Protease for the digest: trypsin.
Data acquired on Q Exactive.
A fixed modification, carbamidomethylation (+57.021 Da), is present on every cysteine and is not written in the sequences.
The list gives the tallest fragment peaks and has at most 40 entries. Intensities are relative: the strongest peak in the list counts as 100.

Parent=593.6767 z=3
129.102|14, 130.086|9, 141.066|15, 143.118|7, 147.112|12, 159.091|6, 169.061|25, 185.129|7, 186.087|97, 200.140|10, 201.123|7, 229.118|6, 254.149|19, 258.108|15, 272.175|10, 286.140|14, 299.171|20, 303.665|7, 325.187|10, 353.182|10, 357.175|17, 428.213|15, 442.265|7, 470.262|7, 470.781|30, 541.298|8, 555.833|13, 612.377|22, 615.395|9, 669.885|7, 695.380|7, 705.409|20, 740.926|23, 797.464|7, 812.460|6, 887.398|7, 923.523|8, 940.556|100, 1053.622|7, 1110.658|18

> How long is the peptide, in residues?
Its length is 17 residues.

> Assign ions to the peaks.
y(1) +K: 147.112
y(5): 615.395
y(8) +PLD: 940.556
y(8)++: 470.781
y(10) +GL: 1110.658
y(10)++: 555.833
y(11)++ +L: 612.377
y(12)++ +D: 669.885
y(13)++ +A: 705.409
y(14)++ +A: 740.926
y(15)++ +I: 797.464
b(2) +AN: 186.087
b(3) +I: 299.171
y(1)-H2O: 129.102
y(1)-NH3: 130.086
y(4)-NH3: 442.265
y(8)-NH3: 923.523
b(2)-NH3: 169.061
b(4)-NH3: 353.182
int(IA): 185.129
int(DL-CO): 201.123
int(DL): 229.118
int(AAD): 258.108
int(DLG): 286.140
int(ADLG): 357.175
int(PLDRVN): 695.380

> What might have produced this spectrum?
ANIAADLGLPLDRVNVK
How sure: confident, 99%
Runners-up: none found

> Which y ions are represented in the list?
y1, y5, y8, y10, y11, y12, y13, y14 and y15.

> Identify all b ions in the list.
b2 and b3.

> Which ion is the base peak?
Ion y(8) is the peak at m/z 940.556: the last 8 residues (PLDRVNVK), charge 1+.

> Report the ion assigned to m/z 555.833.
m/z 555.833 is identified as y(10)++, representing the last 10 residues (GLPLDRVNVK), charge 2+.